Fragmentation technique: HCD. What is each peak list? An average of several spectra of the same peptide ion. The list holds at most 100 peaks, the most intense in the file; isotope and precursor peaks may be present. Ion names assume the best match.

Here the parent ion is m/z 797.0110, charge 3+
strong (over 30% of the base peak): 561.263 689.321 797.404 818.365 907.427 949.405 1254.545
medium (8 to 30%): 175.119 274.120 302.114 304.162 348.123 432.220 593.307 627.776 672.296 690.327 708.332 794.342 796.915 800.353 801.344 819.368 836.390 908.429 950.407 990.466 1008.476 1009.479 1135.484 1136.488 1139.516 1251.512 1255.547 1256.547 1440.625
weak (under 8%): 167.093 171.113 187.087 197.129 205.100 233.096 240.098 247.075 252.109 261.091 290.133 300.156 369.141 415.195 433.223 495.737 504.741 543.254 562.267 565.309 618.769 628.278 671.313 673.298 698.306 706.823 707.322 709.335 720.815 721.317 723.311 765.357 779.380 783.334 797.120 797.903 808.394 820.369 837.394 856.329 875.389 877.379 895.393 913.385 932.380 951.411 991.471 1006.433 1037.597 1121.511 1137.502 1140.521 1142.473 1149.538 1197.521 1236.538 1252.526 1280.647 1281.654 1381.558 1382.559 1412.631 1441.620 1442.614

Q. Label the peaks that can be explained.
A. y1 (175.12), y2 (304.16), y3 (432.22), y4 (561.26), y5 (689.32), y6 (818.37), y7 (949.41), y8 (1135.48), y10 (1381.56), b2 (171.11), b3 (300.16), b5 (593.31), b6 (708.33), b7 (765.36), b8 (836.39), b9 (907.43), b10 (1008.48), b10(2+) (504.74), b11 (1139.52), b12 (1254.55), b12(2+) (627.78), b13 (1440.63), b13(2+) (720.82), y3-NH3 (415.20), y4-H2O (543.25), y5-H2O (671.31), y5-NH3 (672.30), y6-H2O (800.35), y6-NH3 (801.34), y7-NH3 (932.38), b10-H2O (990.47), b10-H2O(2+) (495.74), b11-H2O (1121.51), b12-H2O (1236.54), b12-H2O(2+) (618.77), a5 (565.31), a8 (808.39), a13 (1412.63), TM-CO internal (205.10), TM internal (233.10), MD internal (247.08), ME internal (261.09), DW-CO internal (274.12), DW internal (302.11), TMD internal (348.12), y3 M+1 (433.22), y4 M+1 (562.27), b12(2+) M+1 (628.28), y5-NH3 M+1 (673.30), y5 M+1 (690.33), b6 M+1 (709.34), b13(2+) M+1 (721.32), y6 M+1 (819.37), y6 M+2 (820.37), b8 M+1 (837.39), b9 M+1 (908.43), y7 M+1 (950.41), y7 M+2 (951.41), b10-H2O M+1 (991.47), b10 M+1 (1009.48), y8 M+1 (1136.49), y8 M+2 (1137.50), b11 M+1 (1140.52), b12 M+1 (1255.55), b12 M+2 (1256.55), y10 M+1 (1382.56), b13 M+1 (1441.62), b13 M+2 (1442.61)

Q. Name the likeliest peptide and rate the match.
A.
1) IGEVH[Carbamidomethyl]DGAATMDWMEQEQER, high, 95%

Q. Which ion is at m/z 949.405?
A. Peak m/z 949.405 -> y7: the last 7 residues (MEQEQER), charge 1+.

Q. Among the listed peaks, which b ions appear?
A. b2, b3, b5, b6, b7, b8, b9, b10, b11, b12 and b13.